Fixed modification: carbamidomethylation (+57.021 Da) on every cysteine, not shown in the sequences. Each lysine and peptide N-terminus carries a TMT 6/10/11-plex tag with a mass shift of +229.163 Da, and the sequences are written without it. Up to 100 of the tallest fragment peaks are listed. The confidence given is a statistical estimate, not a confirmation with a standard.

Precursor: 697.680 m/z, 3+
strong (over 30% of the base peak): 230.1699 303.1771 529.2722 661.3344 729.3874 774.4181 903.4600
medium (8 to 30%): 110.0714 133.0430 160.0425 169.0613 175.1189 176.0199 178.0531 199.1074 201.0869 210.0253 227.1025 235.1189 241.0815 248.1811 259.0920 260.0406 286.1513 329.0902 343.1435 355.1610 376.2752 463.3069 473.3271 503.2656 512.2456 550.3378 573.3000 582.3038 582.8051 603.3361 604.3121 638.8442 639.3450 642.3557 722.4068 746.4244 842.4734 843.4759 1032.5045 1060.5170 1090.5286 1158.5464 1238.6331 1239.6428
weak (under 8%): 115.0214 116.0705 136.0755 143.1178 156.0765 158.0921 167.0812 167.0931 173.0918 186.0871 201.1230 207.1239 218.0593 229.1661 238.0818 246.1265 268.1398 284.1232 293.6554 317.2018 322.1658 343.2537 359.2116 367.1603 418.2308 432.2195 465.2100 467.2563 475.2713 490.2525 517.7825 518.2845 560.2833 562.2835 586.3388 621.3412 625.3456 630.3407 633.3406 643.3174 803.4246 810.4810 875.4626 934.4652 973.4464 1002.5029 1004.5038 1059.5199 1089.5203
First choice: SGETGIEEGCLSIPEQR
ID confidence: 0.99
Molecular formula: C83[13C]4H144N23[15N]O33S; Theoretical neutral mass: 2090.0153 Da; Matched intensity: 57%; Cleavages seen: 15 of 16; Measured neutral mass: 2090.018 Da
Peak identities:
mz,ion
175.1189,y1 +R
303.1771,y2 +Q
432.2195,y3 +E
529.2722,y4 +P
642.3557,y5 +I
729.3874,y6 +S
842.4734,y7 +L
1002.5029,y8 +C
1059.5199,y9 +G
317.2018,b1 +S
503.2656,b3 +GE
604.3121,b4 +T
661.3344,b5 +G
774.4181,b6 +I
903.4600,b7 +E
1032.5045,b8 +E
1089.5203,b9 +G
158.0921,y1-NH3
286.1513,y2-NH3
512.2456,y4-NH3
643.3174,b5-H2O
475.2713,a3
633.3406,a5
746.4244,a6
875.4626,a7
1004.5038,a8
199.1074,internal PE-CO
201.1230,internal LS
218.0593,internal GC
227.1025,internal PE
241.0815,internal EE-H2O
259.0920,internal EE
355.1610,internal PEQ
133.0430,Imm-C(cam)
230.1699,intact tag
843.4759,y7 iso1
1060.5170,y9 iso1

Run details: The protein sample was treated with trypsin for digestion.